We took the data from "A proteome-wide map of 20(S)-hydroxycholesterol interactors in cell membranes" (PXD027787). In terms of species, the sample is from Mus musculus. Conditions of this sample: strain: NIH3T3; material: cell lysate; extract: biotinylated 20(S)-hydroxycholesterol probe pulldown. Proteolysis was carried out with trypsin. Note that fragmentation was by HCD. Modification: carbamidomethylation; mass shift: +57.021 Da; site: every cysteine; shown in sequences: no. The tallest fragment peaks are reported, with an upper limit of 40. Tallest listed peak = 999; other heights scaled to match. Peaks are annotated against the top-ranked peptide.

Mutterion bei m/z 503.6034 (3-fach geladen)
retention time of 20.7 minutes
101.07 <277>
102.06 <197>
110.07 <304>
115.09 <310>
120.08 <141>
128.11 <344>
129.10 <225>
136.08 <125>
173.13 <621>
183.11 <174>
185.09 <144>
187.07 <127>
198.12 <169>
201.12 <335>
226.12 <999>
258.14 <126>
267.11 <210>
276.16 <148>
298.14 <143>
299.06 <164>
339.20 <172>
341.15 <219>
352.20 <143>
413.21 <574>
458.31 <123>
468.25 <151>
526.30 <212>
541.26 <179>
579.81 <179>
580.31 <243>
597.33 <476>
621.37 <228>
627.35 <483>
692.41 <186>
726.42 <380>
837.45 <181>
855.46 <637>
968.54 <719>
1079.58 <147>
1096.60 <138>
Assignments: 101.07: imm. Q, 102.06: imm. E, 110.07: imm. H, 129.10: y_1-H2O, 173.13: a_2, 183.11: b_2-H2O, 198.12: internal PQ-CO, 201.12: b_2, 226.12: internal PQ, 258.14: y_2-H2O, 267.11: internal HE, 276.16: y_2, 298.14: b_3-H2O, 339.20: internal PQL, 341.15: internal DPQ, 352.20: internal TLH, 413.21: y_3, 468.25: internal PQLE, 526.30: y_4, 541.26: b_5, 597.33: y_10²⁺, 627.35: y_5, 726.42: y_6, 837.45: y_7-H2O, 855.46: y_7, 968.54: y_8, 1096.60: b_10
Candidate: VTDPQLEVTLHEK (99%)
Mods: none
Theoretical neutral mass: 1507.7882 Da
Matched intensity: 78%
Bond coverage: 9 of 12
Residues the ladder does not order: V1-T2, P4-Q5, E12-K13